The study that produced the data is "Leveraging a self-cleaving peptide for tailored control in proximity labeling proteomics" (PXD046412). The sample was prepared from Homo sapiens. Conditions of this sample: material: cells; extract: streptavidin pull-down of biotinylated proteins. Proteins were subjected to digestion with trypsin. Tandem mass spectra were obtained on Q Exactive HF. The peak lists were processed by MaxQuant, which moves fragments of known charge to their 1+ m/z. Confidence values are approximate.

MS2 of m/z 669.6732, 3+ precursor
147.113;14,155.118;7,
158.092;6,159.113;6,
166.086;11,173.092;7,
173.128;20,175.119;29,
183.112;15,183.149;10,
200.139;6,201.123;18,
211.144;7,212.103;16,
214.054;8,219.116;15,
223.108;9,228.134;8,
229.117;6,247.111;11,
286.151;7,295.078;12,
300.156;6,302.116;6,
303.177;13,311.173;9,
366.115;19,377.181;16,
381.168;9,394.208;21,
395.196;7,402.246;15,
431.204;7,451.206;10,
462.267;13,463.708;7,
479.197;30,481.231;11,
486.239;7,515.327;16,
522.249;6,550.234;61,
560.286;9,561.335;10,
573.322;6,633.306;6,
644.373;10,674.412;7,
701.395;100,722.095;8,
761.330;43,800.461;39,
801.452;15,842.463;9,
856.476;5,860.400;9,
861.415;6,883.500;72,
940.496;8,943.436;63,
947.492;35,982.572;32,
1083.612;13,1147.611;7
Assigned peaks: 175.119 = y1+ +R, 303.177 = y3+ +GA, 402.246 = y4+ +V, 515.327 = y5+ +L, 644.373 = y6+ +E, 701.395 = y7+ +G, 800.461 = y8+ +V, 947.492 = y9+ +M(+15.99), 1147.611 = y11+ +TV, 295.078 = b2+ +M(+31.99)M, 366.115 = b3+ +A, 479.197 = b4+ +I, 550.234 = b5+ +A, 761.330 = b7+ +PN, 860.400 = b8+ +V, 158.092 = y1-NH3+, 286.151 = y3-NH3+, 883.500 = y9-CH4SO+, 982.572 = y10-CH4SO+, 1083.612 = y11-CH4SO+, 943.436 = b9-H2O+, 451.206 = a4+, 173.128 = internal VT-CO, 183.112 = internal VT-H2O, 201.123 = internal VT, 212.103 = internal PN, 219.116 = internal VM(+15.99)-CO, 228.134 = internal VGA, 247.111 = internal VM(+15.99), 300.156 = internal GEL, 311.173 = internal PNV
Best candidate: M(+31.99)MAIAPNVTVM(+15.99)VGELVGAR (possible) / MM(+31.99)AIAPNVTVM(+15.99)VGELVGAR (unlikely)
Protein match: Nucleolar protein 58 (NOP58, Q9Y2X3) | Location: 279-297 | Species: Homo sapiens | Precursor neutral mass: 2005.998 Da